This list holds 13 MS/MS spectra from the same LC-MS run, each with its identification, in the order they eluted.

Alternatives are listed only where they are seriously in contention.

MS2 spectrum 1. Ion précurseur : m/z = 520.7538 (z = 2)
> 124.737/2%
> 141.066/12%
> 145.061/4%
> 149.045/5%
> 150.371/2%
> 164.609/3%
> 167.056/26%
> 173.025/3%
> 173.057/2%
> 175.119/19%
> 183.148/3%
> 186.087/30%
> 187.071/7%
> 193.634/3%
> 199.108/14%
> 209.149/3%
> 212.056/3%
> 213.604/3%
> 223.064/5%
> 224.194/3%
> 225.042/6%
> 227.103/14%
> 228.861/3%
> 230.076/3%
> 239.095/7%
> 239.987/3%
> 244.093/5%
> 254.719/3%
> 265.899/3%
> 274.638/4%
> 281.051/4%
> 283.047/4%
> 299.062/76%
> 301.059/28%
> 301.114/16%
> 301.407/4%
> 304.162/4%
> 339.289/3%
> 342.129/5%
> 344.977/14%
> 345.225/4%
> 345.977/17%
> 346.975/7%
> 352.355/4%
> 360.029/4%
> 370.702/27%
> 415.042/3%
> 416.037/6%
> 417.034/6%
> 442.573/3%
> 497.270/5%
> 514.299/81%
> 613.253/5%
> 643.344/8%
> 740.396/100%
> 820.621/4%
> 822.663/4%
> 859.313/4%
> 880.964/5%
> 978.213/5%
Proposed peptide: GGADPEPIER [secure]
Monoisotopic mass: 1039.4934 Da | Explained intensity: 51% | Protein's organism: Candidatus Thiodictyon
Ions assigned:
175.119  y1
186.087  b3
187.071  int. AD
199.108  int. PE-CO
227.103  int. PE
244.093  int. GAD
301.114  b4
304.162  y2
342.129  int. DPE
370.702  y6++
497.270  y4-NH3
514.299  y4
643.344  y5
740.396  y6

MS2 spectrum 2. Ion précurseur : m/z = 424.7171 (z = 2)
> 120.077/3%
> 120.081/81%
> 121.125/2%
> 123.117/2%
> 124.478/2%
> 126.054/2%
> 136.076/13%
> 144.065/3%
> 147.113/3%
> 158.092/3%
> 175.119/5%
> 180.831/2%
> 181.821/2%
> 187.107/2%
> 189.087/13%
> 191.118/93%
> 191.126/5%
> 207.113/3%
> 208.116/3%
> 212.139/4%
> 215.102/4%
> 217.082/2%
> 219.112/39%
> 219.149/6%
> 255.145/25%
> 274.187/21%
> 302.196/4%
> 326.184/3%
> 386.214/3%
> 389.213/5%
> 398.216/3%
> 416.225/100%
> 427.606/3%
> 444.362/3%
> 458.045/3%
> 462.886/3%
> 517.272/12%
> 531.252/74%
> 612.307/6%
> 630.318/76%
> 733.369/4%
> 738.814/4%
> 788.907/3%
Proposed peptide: AFVDGSPR [secure]
Monoisotopic mass: 847.4188 Da | Explained intensity: 79% | Protein's organism: Candidatus Thiodictyon
Ions assigned:
120.081  imm(F)
158.092  y1-NH3
175.119  y1
187.107  int. VD-CO
191.118  a2
215.102  int. VD
219.112  b2
255.145  y2-NH3
398.216  y4-H2O
416.225  y4
531.252  y5
612.307  y6-H2O
630.318  y6

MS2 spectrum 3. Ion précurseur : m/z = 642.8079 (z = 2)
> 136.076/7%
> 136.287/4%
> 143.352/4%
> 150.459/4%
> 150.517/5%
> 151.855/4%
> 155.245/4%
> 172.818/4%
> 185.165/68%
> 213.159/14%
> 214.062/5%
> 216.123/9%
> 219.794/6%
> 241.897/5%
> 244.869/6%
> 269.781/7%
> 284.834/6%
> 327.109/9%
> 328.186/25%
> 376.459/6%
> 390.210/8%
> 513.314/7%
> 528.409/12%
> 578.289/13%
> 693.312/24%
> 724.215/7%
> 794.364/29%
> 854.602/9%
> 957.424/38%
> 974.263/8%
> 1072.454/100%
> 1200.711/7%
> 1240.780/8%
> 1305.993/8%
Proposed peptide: VIDYTDSTGGTR [secure]
Monoisotopic mass: 1283.5994 Da | Explained intensity: 68% | Protein's organism: Candidatus Thiodictyon
Ions assigned:
136.076  imm(Y)
185.165  a2
213.159  b2
328.186  b3
390.210  y4
578.289  y6
693.312  y7
794.364  b7
957.424  y9
1072.454  y10

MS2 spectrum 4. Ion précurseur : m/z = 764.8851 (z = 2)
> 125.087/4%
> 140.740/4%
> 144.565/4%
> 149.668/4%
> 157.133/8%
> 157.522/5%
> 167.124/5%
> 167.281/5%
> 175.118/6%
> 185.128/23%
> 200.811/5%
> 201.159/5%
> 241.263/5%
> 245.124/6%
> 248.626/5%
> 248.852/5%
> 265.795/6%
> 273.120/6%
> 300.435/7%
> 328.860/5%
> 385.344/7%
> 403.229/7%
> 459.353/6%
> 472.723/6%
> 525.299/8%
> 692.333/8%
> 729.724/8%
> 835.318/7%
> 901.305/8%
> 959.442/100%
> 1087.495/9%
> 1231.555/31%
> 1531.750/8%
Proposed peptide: ALLGSGAPETNDEVR [probable]
Monoisotopic mass: 1527.7529 Da | Explained intensity: 57% | Protein's organism: Candidatus Thiodictyon
Ions assigned:
157.133  a2
175.118  y1
185.128  b2
273.120  int. GSGA
403.229  y3
959.442  y8
1087.495  y10
1231.555  y12

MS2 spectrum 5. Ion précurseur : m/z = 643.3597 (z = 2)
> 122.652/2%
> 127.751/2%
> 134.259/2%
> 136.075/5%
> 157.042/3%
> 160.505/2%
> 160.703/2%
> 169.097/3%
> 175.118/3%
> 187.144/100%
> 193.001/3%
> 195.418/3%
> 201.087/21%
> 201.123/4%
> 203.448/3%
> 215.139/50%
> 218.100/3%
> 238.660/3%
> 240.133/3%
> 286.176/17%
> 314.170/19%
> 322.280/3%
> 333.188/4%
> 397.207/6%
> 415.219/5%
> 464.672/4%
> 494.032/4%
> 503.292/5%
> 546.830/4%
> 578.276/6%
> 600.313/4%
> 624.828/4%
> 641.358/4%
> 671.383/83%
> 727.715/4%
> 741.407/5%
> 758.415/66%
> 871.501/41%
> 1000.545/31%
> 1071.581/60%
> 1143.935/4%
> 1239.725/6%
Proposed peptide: TIAELSPAAVTGR [secure]
Monoisotopic mass: 1284.7038 Da | Explained intensity: 86% | Protein's organism: Candidatus Thiodictyon
Ions assigned:
169.097  int. PA
175.118  y1
187.144  a2
201.087  int. AE
201.123  int. LS
215.139  b2
240.133  int. PAA
286.176  b3
314.170  int. IAE
333.188  y3
397.207  b4-H2O
415.219  b4
503.292  y5
671.383  y7
758.415  y8
871.501  y9
1000.545  y10
1071.581  y11

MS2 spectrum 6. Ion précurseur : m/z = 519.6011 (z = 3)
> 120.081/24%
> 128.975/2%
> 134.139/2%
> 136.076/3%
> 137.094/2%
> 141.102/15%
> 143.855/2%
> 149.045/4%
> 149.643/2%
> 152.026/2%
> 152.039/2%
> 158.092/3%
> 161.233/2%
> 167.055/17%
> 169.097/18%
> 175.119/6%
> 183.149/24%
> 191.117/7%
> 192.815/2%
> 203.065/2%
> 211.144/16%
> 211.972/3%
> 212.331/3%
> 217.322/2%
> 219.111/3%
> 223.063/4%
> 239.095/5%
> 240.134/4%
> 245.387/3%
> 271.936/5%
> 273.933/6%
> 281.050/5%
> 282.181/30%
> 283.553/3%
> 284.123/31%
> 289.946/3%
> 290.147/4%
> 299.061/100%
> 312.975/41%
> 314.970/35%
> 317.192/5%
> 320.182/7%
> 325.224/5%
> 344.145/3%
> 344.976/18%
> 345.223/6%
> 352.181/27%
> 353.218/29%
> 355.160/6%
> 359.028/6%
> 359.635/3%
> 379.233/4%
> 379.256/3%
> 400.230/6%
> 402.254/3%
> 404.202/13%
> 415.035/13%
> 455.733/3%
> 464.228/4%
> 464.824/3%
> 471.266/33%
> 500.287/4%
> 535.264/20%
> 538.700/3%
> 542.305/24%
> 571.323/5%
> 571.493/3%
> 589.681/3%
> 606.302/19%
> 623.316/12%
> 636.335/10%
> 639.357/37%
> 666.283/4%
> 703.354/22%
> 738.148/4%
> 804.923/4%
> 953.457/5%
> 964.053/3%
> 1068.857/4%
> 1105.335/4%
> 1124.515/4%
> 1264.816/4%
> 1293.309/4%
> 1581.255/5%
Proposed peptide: FAPIAAPADPAAM(+15.99)AAR [secure]
Monoisotopic mass: 1555.7817 Da | Explained intensity: 30% | Protein's organism: Candidatus Thiodictyon
Ions assigned:
120.081  imm(F)
158.092  y1-NH3
175.119  y1
191.117  a2
219.111  b2
317.192  y3
320.182  y7-CH4SO++
352.181  y7++
400.230  y4-CH4SO
464.228  y4
471.266  y5-CH4SO
500.287  b5
535.264  y5
542.305  y6-CH4SO
571.323  b6
606.302  y6
639.357  y7-CH4SO
703.354  y7

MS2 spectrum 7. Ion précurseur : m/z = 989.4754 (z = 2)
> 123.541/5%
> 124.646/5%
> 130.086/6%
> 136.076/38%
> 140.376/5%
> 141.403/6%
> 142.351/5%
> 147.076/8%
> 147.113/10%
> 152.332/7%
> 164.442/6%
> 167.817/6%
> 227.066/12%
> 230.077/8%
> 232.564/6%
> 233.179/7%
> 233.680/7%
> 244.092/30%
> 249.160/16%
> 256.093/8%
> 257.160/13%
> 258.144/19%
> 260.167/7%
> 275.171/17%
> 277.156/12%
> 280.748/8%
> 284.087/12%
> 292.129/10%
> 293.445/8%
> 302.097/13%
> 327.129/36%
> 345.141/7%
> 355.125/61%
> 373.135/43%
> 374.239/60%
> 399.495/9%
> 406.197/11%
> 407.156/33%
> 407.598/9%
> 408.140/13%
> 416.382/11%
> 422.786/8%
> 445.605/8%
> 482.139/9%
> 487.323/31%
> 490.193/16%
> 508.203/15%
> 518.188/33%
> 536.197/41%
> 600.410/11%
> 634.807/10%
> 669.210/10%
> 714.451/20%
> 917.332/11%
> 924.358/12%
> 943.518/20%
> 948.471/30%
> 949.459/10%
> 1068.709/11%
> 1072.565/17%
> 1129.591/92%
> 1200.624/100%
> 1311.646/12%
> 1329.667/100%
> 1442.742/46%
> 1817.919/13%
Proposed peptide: EDGAYIEAGENDNLIVQK [secure]
Monoisotopic mass: 1976.9327 Da | Explained intensity: 75% | Protein's organism: Candidatus Thiodictyon
Ions assigned:
130.086  y1-NH3
136.076  imm(Y)
147.113  y1
227.066  b2-H2O
230.077  int. ND
244.092  int. EN
249.160  int. YI-CO
257.160  y2-H2O
258.144  y2-NH3
275.171  y2
277.156  int. YI
284.087  b3-H2O
292.129  int. GAY
302.097  b3
345.141  a4
355.125  b4-H2O
373.135  b4
374.239  y3
406.197  int. YIE
407.156  int. DGAY
487.323  y4
508.203  a5
518.188  b5-H2O
536.197  b5
600.410  y5
714.451  y6
943.518  y8
1072.565  y9
1129.591  y10
1200.624  y11
1311.646  y12-H2O
1329.667  y12
1442.742  y13

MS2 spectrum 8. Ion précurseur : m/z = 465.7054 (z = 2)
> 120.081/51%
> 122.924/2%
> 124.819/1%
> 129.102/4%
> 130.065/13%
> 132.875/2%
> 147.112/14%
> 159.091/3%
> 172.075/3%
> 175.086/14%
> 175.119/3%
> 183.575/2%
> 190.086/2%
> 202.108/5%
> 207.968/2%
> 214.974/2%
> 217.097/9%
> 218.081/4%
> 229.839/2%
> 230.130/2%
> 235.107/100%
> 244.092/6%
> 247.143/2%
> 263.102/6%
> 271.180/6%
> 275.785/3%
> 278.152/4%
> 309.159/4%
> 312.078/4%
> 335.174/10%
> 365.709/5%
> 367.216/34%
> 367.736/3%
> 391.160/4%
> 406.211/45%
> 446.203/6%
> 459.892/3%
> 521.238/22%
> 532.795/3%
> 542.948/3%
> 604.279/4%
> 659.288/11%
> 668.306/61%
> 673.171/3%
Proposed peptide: DFFDAGMK [secure]
Monoisotopic mass: 929.3953 Da | Explained intensity: 66% | Protein's organism: Candidatus Thiodictyon
Ions assigned:
120.081  imm(F)
129.102  y1-H2O
147.112  y1
235.107  a2
244.092  int. DAG
263.102  b2
278.152  y2
335.174  y3
391.160  int. FDAG
406.211  y4
521.238  y5
668.306  y6

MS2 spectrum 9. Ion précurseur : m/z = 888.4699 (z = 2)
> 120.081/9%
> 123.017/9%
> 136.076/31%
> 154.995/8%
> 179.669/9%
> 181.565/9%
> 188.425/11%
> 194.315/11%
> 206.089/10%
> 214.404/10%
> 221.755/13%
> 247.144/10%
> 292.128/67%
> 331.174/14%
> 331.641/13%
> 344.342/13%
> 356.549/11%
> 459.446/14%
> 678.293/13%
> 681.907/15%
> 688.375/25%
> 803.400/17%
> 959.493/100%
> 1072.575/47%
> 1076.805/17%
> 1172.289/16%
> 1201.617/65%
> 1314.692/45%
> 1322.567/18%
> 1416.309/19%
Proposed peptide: AVYQIEIGVDITNANR [probable]
Monoisotopic mass: 1774.9214 Da | Explained intensity: 59% | Protein's organism: Candidatus Thiodictyon
Ions assigned:
136.076  imm(Y)
292.128  int. YQ
688.375  y6
803.400  y7
959.493  y9
1072.575  y10
1201.617  y11
1314.692  y12

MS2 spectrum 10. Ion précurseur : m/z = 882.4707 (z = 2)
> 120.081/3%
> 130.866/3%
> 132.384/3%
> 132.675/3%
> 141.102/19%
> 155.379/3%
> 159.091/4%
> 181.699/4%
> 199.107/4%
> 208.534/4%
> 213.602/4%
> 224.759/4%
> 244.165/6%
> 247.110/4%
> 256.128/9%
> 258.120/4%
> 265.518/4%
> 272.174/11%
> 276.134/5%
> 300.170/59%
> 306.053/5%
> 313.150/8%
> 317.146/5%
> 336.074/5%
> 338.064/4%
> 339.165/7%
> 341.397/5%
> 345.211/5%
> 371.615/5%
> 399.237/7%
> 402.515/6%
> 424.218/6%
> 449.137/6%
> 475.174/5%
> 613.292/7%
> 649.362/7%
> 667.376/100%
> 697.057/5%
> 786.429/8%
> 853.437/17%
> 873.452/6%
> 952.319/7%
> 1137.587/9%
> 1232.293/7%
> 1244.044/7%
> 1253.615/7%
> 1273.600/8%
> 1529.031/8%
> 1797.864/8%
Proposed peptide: LWVLDNGLGEPPQTPK [probable]
Monoisotopic mass: 1762.9254 Da | Explained intensity: 52% | Protein's organism: Candidatus Thiodictyon
Ions assigned:
159.091  imm(W)
199.107  int. TP
244.165  y2
272.174  a2
300.170  b2
345.211  y3
399.237  b3
424.218  int. PPQT
649.362  y6-H2O
667.376  y6
853.437  y8
1137.587  y11

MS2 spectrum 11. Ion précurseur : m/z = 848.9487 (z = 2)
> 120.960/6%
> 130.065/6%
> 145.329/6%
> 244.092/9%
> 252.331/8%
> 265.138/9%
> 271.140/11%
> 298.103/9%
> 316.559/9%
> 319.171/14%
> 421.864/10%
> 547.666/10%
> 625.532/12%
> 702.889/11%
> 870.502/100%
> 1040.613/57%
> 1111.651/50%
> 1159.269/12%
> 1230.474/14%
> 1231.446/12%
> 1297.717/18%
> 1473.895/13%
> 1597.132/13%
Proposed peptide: EAAQDAAGLPLELVSGR [probable]
Monoisotopic mass: 1695.8792 Da | Explained intensity: 62% | Protein's organism: Candidatus Thiodictyon
Ions assigned:
244.092  int. QD
271.140  int. AAQ
319.171  y3
870.502  y8
1040.613  y10
1111.651  y11
1297.717  y13

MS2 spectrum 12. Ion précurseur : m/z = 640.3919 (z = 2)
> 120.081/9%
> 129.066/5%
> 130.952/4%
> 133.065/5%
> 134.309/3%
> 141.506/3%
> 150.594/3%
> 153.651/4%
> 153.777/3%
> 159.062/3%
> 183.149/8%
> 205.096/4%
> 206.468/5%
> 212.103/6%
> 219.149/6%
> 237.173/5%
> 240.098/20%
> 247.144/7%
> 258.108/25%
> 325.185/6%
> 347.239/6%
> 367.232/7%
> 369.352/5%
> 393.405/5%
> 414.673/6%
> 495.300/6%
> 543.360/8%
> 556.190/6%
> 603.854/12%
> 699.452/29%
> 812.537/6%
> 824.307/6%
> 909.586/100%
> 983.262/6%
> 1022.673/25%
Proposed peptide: EQLPIGVLAALR [probable]
Monoisotopic mass: 1278.7660 Da | Explained intensity: 60% | Protein's organism: Candidatus Thiodictyon
Ions assigned:
240.098  b2-H2O
258.108  b2
367.232  int. PIGV
543.360  y5
699.452  y7
812.537  y8
909.586  y9
1022.673  y10

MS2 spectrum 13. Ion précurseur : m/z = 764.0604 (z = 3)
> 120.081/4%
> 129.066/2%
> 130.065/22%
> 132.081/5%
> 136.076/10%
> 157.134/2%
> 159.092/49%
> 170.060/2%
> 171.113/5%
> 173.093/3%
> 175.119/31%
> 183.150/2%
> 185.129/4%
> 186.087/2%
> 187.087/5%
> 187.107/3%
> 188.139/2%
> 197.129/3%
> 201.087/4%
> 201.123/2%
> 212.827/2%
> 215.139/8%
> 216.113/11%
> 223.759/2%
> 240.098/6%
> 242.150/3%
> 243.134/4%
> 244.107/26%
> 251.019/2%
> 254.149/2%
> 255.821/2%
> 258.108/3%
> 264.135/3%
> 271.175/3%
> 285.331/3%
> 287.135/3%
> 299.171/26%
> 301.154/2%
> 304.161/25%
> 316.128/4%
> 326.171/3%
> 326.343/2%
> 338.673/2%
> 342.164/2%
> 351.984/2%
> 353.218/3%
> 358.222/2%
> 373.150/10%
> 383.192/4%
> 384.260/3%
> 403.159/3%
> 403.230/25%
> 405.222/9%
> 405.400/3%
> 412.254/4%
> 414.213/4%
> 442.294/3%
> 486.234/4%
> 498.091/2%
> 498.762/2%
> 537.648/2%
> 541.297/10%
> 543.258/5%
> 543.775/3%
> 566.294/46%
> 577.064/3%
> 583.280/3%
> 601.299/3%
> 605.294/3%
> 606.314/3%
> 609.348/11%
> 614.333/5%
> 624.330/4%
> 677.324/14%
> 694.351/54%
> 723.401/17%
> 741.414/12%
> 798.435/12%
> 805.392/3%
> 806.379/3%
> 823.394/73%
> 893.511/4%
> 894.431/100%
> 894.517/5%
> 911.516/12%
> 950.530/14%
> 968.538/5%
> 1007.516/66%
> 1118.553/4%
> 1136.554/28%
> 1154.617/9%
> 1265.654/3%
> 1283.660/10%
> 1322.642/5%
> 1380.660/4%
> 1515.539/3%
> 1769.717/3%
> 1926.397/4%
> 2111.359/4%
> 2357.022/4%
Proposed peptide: LGQLETVGLGWELAEQYVER [secure]
Monoisotopic mass: 2289.1641 Da | Explained intensity: 81% | Protein's organism: Candidatus Thiodictyon
Ions assigned:
136.076  imm(Y)
157.134  int. LA-CO
159.092  imm(W)
171.113  b2
173.093  int. AE-CO
175.119  y1
185.129  int. LA
186.087  int. GQ
201.087  int. AE
201.123  int. TV
215.139  int. LE-CO
216.113  int. GW-CO
240.098  int. EQ-H2O
242.150  int. QL
243.134  int. LE
244.107  int. GW
258.108  int. EQ
271.175  a3
287.135  y2-NH3
299.171  b3
304.161  y2
316.128  int. WE
338.673  y5-H2O++
373.150  int. GWE
384.260  a4
403.230  y3
412.254  b4
414.213  int. GLGW
486.234  int. LGWE
541.297  b5
566.294  y4
624.330  b6-H2O
677.324  y5-NH3
694.351  y5
723.401  b7-H2O
741.414  b7
798.435  b8
823.394  y6
893.511  b9-H2O
894.431  y7
911.516  b9
950.530  b10-H2O
968.538  b10
1007.516  y8
1118.553  y9-H2O
1136.554  y9
1154.617  b11
1265.654  b12-H2O
1283.660  b12
1322.642  y10

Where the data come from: Biological source: Candidatus Thiodictyon syntrophicum str. Cad16. Recorded for this sample: strain: Cad16T; genome: GCA_002813775.1; material: cells from in situ dialysis bag culture; medium: autotrophic Pfennig's medium II; setting: Lake Cadagno chemocline, in situ. Proteolysis was carried out with trypsin. Instrument: Q Exactive; fragmentation: HCD.